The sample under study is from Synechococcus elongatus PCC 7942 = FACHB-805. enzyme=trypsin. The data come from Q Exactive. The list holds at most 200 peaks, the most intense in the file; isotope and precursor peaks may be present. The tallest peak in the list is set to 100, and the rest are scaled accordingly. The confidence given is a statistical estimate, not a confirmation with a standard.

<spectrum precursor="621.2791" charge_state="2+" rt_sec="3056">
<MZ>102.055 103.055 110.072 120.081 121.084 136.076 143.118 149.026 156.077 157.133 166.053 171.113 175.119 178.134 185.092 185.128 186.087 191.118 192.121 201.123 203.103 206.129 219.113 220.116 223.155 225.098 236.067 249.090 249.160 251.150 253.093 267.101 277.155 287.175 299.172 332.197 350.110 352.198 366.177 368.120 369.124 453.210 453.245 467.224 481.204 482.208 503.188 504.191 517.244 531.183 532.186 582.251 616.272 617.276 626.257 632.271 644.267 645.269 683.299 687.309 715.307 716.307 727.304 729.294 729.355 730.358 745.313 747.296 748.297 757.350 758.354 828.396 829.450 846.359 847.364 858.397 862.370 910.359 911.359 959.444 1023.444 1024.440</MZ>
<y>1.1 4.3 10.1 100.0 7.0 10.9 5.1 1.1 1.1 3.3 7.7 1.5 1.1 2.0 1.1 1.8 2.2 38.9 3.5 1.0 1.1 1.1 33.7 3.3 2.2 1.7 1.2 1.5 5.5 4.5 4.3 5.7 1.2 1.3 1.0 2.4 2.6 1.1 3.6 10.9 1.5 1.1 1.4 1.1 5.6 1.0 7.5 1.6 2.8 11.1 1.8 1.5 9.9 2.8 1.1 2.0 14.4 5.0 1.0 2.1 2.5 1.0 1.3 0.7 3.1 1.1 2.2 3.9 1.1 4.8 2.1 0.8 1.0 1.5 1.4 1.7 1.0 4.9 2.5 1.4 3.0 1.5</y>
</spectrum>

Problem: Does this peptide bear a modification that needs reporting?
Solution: Yes; oxidation on M10.

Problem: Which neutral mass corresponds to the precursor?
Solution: Evaluating 2 × (m/z − 1.00728) gives 1240.544 Da.

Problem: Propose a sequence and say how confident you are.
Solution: FALYDDHITM[+15.9949]
Assignment confidence: 0.99

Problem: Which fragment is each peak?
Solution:
| m/z | ion |
|---|---|
| 102.055 | y1-CH4SO |
| 110.072 | immonium H |
| 120.081 | immonium F |
| 121.084 | immonium F 13C |
| 136.076 | immonium Y |
| 157.133 | int. AL-CO |
| 166.053 | y1 |
| 185.128 | int. AL |
| 191.118 | a2 |
| 192.121 | a2 13C |
| 203.103 | y2-CH4SO |
| 219.113 | b2 |
| 220.116 | b2 13C |
| 223.155 | int. HI-CO |
| 225.098 | int. DH-CO |
| 249.090 | y2-H2O |
| 249.160 | int. LY-CO |
| 251.150 | int. HI |
| 253.093 | int. DH |
| 267.101 | y2 |
| 277.155 | int. LY |
| 332.197 | b3 |
| 352.198 | int. HIT |
| 366.177 | int. DHI |
| 368.120 | int. DDH |
| 369.124 | int. DDH 13C |
| 453.245 | y4-CH4SO |
| 467.224 | int. DHIT |
| 481.204 | int. DDHI |
| 482.208 | int. DDHI 13C |
| 517.244 | y4 |
| 531.183 | int. YDDH |
| 532.186 | int. YDDH 13C |
| 632.271 | y5 |
| 683.299 | y6-CH4SO |
| 747.296 | y6 |
| 748.297 | y6 13C |
| 846.359 | y7-CH4SO |
| 847.364 | y7-CH4SO 13C |
| 862.370 | b7 |
| 910.359 | y7 |
| 911.359 | y7 13C |
| 959.444 | y8-CH4SO |
| 1023.444 | y8 |
| 1024.440 | y8 13C |

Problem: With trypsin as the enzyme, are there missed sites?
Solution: The peptide contains none.

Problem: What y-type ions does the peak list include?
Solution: y1, y2, y4, y5, y6, y7 and y8.